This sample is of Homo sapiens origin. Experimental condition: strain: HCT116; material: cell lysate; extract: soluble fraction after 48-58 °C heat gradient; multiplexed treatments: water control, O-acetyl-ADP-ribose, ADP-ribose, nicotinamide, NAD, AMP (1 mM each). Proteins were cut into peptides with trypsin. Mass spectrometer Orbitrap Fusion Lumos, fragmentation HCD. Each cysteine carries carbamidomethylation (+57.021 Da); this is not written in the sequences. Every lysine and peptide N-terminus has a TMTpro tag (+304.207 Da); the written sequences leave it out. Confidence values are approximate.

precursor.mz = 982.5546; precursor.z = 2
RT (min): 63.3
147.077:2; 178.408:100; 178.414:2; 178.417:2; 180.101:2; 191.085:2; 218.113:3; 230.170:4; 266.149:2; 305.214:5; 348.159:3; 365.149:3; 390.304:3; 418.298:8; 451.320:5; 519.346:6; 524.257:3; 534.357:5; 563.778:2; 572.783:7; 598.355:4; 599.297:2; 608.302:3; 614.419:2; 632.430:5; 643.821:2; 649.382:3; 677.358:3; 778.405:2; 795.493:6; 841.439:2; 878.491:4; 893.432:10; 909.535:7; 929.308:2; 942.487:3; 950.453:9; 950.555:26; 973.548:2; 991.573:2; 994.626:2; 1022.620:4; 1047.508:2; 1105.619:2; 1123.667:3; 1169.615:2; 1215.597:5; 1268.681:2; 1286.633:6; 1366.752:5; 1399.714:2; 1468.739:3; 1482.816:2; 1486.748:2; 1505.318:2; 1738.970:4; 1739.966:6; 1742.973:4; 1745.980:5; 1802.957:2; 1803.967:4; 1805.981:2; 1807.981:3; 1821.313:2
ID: LTLYNLTQDM(+15.99)K (99%)
Chemical formula: C75[13C]14H148N16[15N]4O26S | Monoisotopic mass: 1963.0945 Da | Mass error: +0.1 ppm | Protein's organism: Homo sapiens | Neutral mass: 1963.095 Da | Cleavage: one end was not made by the enzyme
Peak identities:
147.077:2 (?); 178.408:100 (?); 178.414:2 (?); 178.417:2 (?); 180.101:2 (?); 191.085:2 (?); 218.113:3 (?); 230.170:4 (?); 266.149:2 (?); 305.214:5 (intact tag); 348.159:3 (?); 365.149:3 (?); 390.304:3 (a1); 418.298:8 (b1); 451.320:5 (y1); 519.346:6 (b2); 524.257:3 (?); 534.357:5 (y2-64); 563.778:2 (?); 572.783:7 (?); 598.355:4 (y2); 599.297:2 (?); 608.302:3 (?); 614.419:2 (b3-18); 632.430:5 (b3); 643.821:2 (?); 649.382:3 (y3-64); 677.358:3 (?); 778.405:2 (?); 795.493:6 (b4); 841.439:2 (y4); 878.491:4 (y5-64); 893.432:10 (?); 909.535:7 (b5); 929.308:2 (?); 942.487:3 (y5); 950.453:9 (?); 950.555:26 (p-64(2+)); 973.548:2 (p-18(2+)); 991.573:2 (y6-64); 994.626:2 (a6); 1022.620:4 (b6); 1047.508:2 (?); 1105.619:2 (y7-64); 1123.667:3 (b7); 1169.615:2 (y7); 1215.597:5 (?); 1268.681:2 (y8-64); 1286.633:6 (?); 1366.752:5 (b9); 1399.714:2 (?); 1468.739:3 (?); 1482.816:2 (y10-64); 1486.748:2 (?); 1505.318:2 (?); 1738.970:4 (?); 1739.966:6 (?); 1742.973:4 (?); 1745.980:5 (?); 1802.957:2 (?); 1803.967:4 (?); 1805.981:2 (?); 1807.981:3 (?); 1821.313:2 (?)